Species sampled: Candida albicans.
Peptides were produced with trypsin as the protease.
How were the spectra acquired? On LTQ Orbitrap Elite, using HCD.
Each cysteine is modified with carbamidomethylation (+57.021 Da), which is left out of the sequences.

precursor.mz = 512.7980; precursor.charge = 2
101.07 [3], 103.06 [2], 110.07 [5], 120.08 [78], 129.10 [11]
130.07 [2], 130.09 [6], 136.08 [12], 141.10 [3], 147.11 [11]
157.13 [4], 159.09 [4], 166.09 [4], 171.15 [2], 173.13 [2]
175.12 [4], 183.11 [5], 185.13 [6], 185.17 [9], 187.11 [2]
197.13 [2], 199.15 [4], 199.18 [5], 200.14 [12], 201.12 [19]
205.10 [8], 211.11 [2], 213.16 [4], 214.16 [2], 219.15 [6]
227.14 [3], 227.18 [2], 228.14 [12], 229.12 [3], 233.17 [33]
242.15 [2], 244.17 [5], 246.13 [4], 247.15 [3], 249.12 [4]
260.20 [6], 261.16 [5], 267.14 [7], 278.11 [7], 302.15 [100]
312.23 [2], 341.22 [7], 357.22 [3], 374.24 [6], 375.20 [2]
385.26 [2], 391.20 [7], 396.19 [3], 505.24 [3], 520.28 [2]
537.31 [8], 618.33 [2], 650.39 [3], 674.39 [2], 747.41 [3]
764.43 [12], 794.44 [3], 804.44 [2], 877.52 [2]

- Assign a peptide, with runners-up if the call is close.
  FINIYNLK
ID confidence: high, 99%

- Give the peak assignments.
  {"120.08": "F immonium", "233.17": "a2+", "764.43": "y6+", "136.08": "Y immonium", "129.10": "y1-H2O+", "147.11": "y1+", "537.31": "y4+", "341.22": "internal INI", "391.20": "internal NIY", "374.24": "y3+", "260.20": "y2+", "130.09": "y1-NH3+", "261.16": "b2+", "505.24": "internal NIYN", "357.22": "y3-NH3+", "650.39": "y5+", "747.41": "y6-NH3+", "375.20": "b3+", "520.28": "y4-NH3+", "877.52": "y7+"}